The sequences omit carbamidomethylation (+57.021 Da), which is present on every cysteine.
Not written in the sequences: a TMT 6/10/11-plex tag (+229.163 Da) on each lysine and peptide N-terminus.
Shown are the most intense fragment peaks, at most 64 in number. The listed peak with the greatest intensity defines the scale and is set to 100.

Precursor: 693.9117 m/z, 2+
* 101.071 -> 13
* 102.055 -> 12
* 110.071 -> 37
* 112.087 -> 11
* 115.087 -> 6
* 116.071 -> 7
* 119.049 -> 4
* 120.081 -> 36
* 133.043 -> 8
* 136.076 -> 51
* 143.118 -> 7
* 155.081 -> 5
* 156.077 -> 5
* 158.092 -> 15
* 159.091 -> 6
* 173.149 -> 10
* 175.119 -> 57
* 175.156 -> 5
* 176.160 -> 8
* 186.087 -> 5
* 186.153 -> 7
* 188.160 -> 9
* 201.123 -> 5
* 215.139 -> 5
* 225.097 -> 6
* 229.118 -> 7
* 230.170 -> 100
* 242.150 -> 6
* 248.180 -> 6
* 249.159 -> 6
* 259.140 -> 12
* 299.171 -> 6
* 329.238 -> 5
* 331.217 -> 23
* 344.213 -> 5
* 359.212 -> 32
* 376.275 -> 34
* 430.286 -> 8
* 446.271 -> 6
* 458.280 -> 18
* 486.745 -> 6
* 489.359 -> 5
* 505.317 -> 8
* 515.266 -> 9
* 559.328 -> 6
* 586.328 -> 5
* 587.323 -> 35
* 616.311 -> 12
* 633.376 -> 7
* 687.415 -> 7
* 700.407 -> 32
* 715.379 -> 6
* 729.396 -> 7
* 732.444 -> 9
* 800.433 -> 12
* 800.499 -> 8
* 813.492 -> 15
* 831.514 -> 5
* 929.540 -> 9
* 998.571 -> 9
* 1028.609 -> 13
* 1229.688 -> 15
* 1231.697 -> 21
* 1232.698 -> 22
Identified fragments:
101.07	Imm-Q
102.06	Imm-E
112.09	Imm-R-NH3
158.09	y1-NH3
175.12	y1
230.17	intact tag
259.14	y2-NH3
299.17	int IQG
331.22	a1
344.21	y6++
359.21	b1
430.29	a2
446.27	y4
458.28	b2
559.33	a3
587.32	b3
687.42	y6
700.41	b4
800.50	y7
813.49	b5
929.54	y8
998.57	b7
1028.61	y9
Proposed sequence: EVEIIQGLTR
Match probability: 0.99
Molecular formula: C58[13C]4H108N15[15N]O19
Theoretical neutral mass: 1385.8081 Da
Precursor mass error: +0.5 ppm
Matched intensity: 50%
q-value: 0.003
Protein match: Collagen alpha-1(VI) chain (COL6A1, P12109)
Residues: 96-105
Order not shown by the fragments: L8-T9

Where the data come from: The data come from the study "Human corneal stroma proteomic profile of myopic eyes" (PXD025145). Derived from Homo sapiens. Experimental condition: run type: fraction series; material: corneal stroma tissue (surgical lenticule); clinical group: myopia; tmt channels: low myopia (3 pools) and high myopia (3 pools); fraction: fraction 5. Cleavage enzyme: trypsin. These are HCD spectra acquired on Q Exactive.